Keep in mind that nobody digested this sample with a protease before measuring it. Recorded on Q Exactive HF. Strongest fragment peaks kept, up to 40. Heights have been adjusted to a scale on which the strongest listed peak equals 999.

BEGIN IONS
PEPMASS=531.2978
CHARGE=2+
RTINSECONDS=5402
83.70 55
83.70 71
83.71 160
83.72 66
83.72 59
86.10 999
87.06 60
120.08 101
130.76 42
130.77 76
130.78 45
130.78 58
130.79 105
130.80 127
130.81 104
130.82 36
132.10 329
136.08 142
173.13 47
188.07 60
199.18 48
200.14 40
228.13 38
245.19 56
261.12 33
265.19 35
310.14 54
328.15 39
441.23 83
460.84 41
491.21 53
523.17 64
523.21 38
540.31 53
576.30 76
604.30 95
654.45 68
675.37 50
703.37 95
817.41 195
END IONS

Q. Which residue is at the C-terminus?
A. Leucine or isoleucine (L/I)

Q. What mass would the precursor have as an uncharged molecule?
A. It is 1060.581 Da, since (m/z − 1.00728) × 2 gives that value.

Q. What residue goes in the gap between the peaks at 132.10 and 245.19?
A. The match is leucine or isoleucine (L/I): gap 113.09, residue mass 113.08.

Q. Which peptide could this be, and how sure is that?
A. YPETLVNLI
Confidence in the match: very high

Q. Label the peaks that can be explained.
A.
m/z 86.10: immonium L/I
m/z 87.06: immonium N
m/z 132.10: y1
m/z 136.08: immonium Y
m/z 200.14: internal NL-CO
m/z 228.13: internal NL
m/z 245.19: y2
m/z 261.12: b2
m/z 310.14: internal PET-H2O
m/z 328.15: internal PET
m/z 441.23: internal PETL
m/z 491.21: b4
m/z 540.31: internal PETLV
m/z 576.30: a5
m/z 604.30: b5
m/z 675.37: a6
m/z 703.37: b6
m/z 817.41: b7